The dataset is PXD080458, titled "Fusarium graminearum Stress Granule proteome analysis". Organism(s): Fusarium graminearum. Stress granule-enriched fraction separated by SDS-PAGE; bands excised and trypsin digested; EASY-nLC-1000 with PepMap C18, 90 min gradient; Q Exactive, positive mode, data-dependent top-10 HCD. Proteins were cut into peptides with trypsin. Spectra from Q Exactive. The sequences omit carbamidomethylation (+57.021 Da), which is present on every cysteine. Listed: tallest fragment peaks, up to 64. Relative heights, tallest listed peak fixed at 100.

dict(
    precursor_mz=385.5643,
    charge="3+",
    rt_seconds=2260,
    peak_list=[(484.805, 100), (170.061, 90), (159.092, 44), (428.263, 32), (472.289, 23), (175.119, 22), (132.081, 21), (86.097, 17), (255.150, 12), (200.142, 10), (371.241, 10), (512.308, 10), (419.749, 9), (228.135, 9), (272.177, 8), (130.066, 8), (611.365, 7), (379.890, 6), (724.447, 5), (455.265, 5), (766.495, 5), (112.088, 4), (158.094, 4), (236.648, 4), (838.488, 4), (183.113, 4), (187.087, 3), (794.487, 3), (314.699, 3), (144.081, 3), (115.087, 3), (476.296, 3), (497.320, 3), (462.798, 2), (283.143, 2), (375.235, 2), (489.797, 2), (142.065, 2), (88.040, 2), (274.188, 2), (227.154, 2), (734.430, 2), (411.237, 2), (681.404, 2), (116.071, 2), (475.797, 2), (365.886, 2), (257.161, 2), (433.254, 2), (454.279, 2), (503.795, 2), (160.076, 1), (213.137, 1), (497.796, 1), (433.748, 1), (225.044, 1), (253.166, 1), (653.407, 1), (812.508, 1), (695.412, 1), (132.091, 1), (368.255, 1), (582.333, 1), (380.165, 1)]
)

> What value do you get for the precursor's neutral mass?
Result 1153.671 Da; calc: (m/z − 1.00728) × 3.

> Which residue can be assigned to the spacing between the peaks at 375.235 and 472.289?
Peak-to-peak difference 97.054; matches proline (P), residue mass 97.053.

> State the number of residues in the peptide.
Peptide length = 9 residues.

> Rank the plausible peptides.
WLNIRPTVR
Reliability: secure

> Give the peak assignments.
86.097 = imm(L/I) | 112.088 = imm(R-NH3) | 158.094 = y(1)-NH3 | 159.092 = imm(W) | 175.119 = y(1) | 228.135 = y(4)-NH3(2+) | 236.648 = y(4)(2+) | 257.161 = y(2)-NH3 | 272.177 = a(2) | 274.188 = y(2) | 314.699 = y(5)(2+) | 371.241 = y(6)(2+) | 375.235 = y(3) | 379.890 = parent-NH3(3+) | 419.749 = y(7)-NH3(2+) | 428.263 = y(7)(2+) | 454.279 = y(4)-H2O | 455.265 = y(4)-NH3 | 472.289 = y(4) | 475.797 = y(8)-H2O(2+) | 476.296 = y(8)-NH3(2+) | 484.805 = y(8)(2+) | 497.320 = LNIR internal | 611.365 = y(5)-NH3 | 724.447 = y(6)-NH3 | 838.488 = y(7)-NH3

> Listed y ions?
y1, y2, y3, y4, y5, y6, y7 and y8.

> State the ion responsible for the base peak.
Assignment for m/z 484.805: y(8)(2+), i.e. the last 8 residues (LNIRPTVR), charge 2+.

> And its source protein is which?
Large ribosomal subunit protein uL2m (FUG_LOCUS580563, A0A2H3FU39, Gibberella zeae), residues 300 to 308.

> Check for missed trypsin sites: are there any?
None.